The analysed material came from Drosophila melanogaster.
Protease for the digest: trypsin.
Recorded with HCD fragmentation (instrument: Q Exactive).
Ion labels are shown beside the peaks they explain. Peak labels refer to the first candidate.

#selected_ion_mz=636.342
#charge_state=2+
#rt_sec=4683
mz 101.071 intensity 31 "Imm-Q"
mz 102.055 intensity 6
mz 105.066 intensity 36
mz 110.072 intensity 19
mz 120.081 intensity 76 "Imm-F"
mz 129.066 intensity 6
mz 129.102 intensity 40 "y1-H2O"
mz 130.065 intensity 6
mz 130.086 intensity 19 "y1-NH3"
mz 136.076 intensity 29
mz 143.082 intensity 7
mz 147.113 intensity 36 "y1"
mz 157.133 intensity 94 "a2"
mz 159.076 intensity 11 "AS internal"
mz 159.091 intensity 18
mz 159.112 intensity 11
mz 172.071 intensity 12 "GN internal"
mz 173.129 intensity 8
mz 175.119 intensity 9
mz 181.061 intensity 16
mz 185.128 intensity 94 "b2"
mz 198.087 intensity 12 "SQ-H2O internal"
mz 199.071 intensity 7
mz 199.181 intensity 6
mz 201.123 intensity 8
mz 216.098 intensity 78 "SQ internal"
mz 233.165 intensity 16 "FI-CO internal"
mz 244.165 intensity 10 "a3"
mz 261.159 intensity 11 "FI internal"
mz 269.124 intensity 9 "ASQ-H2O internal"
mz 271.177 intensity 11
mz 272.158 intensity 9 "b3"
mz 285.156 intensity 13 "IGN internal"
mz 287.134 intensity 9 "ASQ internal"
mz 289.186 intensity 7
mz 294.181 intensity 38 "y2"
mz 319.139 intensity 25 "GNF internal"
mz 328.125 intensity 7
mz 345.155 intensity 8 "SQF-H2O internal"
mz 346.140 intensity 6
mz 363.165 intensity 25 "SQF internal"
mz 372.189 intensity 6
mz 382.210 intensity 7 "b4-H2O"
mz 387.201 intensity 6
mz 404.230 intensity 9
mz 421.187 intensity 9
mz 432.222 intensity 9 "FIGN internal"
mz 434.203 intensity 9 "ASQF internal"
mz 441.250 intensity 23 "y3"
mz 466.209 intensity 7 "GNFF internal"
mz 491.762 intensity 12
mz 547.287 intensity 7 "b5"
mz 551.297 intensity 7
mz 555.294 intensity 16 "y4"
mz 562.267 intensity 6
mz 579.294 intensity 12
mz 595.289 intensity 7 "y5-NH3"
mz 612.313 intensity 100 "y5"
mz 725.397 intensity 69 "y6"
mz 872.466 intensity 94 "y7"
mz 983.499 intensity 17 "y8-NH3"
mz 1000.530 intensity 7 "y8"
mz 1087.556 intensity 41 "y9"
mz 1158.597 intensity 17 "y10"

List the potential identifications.
LASQFIGNFFK
Posterior probability: 0.99
Competing matches: none

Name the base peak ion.
What appears at m/z 612.313 is y5, namely the last 5 residues (GNFFK), charge 1+.

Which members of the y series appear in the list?
y1, y2, y3, y4, y5, y6, y7, y8, y9 and y10.

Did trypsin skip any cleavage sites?
Zero missed sites.